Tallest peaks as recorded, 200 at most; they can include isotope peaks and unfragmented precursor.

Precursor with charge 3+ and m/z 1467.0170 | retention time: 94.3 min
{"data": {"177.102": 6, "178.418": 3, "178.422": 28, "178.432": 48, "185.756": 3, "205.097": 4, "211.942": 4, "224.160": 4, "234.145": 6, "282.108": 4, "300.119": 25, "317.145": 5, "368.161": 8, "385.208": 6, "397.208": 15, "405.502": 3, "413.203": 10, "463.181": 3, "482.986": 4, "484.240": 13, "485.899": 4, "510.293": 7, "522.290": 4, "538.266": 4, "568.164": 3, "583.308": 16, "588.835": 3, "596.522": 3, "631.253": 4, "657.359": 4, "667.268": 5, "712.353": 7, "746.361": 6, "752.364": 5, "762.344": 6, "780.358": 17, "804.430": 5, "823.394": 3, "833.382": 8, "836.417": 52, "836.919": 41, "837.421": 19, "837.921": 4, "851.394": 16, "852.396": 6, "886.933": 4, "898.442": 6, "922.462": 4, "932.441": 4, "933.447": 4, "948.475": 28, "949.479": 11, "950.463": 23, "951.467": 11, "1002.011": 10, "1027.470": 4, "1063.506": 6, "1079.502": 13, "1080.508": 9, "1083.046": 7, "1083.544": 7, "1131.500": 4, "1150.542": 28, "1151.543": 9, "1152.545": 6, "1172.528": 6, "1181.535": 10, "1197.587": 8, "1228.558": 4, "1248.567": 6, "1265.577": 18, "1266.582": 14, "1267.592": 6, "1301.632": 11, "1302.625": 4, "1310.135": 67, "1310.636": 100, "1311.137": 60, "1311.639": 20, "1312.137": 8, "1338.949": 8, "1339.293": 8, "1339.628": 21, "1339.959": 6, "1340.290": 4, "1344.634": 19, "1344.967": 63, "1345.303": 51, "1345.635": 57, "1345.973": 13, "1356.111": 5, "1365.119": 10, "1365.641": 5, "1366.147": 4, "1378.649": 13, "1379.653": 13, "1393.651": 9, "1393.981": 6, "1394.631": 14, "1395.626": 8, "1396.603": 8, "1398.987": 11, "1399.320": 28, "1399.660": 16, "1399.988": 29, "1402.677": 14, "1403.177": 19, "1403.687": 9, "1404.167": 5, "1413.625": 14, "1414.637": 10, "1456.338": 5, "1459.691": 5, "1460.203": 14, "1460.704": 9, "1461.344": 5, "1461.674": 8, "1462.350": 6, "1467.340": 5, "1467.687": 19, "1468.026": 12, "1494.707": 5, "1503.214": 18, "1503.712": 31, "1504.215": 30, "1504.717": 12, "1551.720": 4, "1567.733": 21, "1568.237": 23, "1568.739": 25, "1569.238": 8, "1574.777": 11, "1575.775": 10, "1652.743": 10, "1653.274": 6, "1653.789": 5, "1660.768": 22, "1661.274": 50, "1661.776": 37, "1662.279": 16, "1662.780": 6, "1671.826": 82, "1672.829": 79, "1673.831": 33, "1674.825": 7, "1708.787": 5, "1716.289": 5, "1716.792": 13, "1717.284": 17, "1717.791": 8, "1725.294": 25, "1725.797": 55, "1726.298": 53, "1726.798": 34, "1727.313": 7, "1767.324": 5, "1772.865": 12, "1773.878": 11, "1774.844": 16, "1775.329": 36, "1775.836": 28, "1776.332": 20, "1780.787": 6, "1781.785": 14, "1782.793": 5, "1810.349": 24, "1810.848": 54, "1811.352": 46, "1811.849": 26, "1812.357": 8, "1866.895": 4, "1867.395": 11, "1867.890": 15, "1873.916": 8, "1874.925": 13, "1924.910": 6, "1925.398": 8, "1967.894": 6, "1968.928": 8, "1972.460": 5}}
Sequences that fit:
- GFYPSDIAVEWESNGQPENNYKTTPPVLDSDGSFFLYSK	99%
Modifications: none
Elemental formula: C201H284N46O66
Calculated monoisotopic mass: 4398.0281 Da
Error: +0.2 ppm
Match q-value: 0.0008
Neutral mass: 4398.029 Da
Stretches of unproven order: G1-F2, S5-D6, P17-N20, Y21-K22, P26-V27, G32-S33, S38-K39
Annotation: 177.102 a2; 205.097 b2; 234.145 y2; 282.108 internal PSD-H2O; 300.119 internal PSD; 368.161 b3; 397.208 y3; 413.203 internal PSDI; 463.181 internal YPSD; 484.240 internal PSDIA; 510.293 y4; 522.290 internal PPVLD; 583.308 internal PSDIAV; 657.359 y5; 667.268 b6; 752.364 a7; 762.344 b7-H2O; 780.358 b7; 804.430 y6; 823.394 a8; 833.382 b8-H2O; 836.417 y15(2+); 836.919 y15(2+)+i; 837.421 y15(2+)+2i; 837.921 y15(2+)+3i; 851.394 b8; 852.396 b8+i; 886.933 y16(2+); 922.462 a9; 932.441 b9-H2O; 933.447 b9-H2O+i; 948.475 y8; 949.479 y8+i; 950.463 b9; 951.467 b9+i; 1063.506 y9; 1079.502 b10; 1080.508 b10+i; 1083.046 y19(2+); 1083.544 y19(2+)+i; 1150.542 y10; 1151.543 y10+i; 1152.545 y10+2i; 1265.577 b11; 1266.582 b11+i; 1267.592 b11+2i; 1301.632 y23-NH3(2+); 1310.135 y23(2+); 1310.636 y23(2+)+i; 1311.137 y23(2+)+2i; 1311.639 y23(2+)+3i; 1344.634 y36(3+); 1344.967 y36(3+)+i; 1345.303 y36(3+)+2i; 1345.635 y36(3+)+3i; 1356.111 b24-NH3(2+); 1365.641 y24-NH3(2+); 1366.147 y24-NH3(2+)+i; 1378.649 y12; 1379.653 y12+i; 1393.651 y25-H2O(2+); 1394.631 b12; 1395.626 b12+i; 1398.987 y37(3+); 1399.320 y37(3+)+i; 1399.660 y37(3+)+2i; 1399.988 y37(3+)+3i; 1402.677 y25(2+); 1403.177 y25(2+)+i; 1403.687 y25(2+)+2i; 1459.691 y26(2+); 1460.203 y26(2+)+i; 1460.704 y26(2+)+2i; 1461.344 prec-NH3(3+); 1461.674 prec-NH3(3+)+i; 1494.707 y27-NH3(2+); 1503.214 y27(2+); 1503.712 y27(2+)+i; 1504.215 y27(2+)+2i; 1504.717 y27(2+)+3i; 1567.733 b28(2+); 1568.237 b28(2+)+i; 1568.739 b28(2+)+2i; 1569.238 b28(2+)+3i; 1574.777 y14; 1575.775 y14+i; 1652.743 b15; 1660.768 y29(2+); 1661.274 y29(2+)+i; 1661.776 y29(2+)+2i; 1662.279 y29(2+)+3i; 1671.826 y15; 1672.829 y15+i; 1673.831 y15+2i; 1674.825 y15+3i; 1716.289 y30-H2O(2+); 1716.792 y30-NH3(2+); 1717.284 y30-NH3(2+)+i; 1717.791 y30-NH3(2+)+2i; 1725.294 y30(2+); 1725.797 y30(2+)+i; 1726.298 y30(2+)+2i; 1726.798 y30(2+)+3i; 1772.865 y16; 1773.878 y16+i; 1774.844 y31(2+); 1780.787 b16; 1810.349 y32(2+); 1810.848 y32(2+)+i; 1811.352 y32(2+)+2i; 1811.849 y32(2+)+3i; 1866.895 y33(2+); 1867.395 y33(2+)+i; 1867.890 y33(2+)+2i; 1873.916 y17; 1874.925 y17+i; 1967.894 y35(2+)

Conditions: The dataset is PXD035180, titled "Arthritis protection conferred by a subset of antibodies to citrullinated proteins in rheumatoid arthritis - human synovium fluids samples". The material is from Homo sapiens. Sample details: material: synovial fluid, immunoprecipitated; clinical group: rheumatoid arthritis. The sample was digested using trypsin. Tandem mass spectra were obtained on Orbitrap Fusion Lumos by means of HCD fragmentation.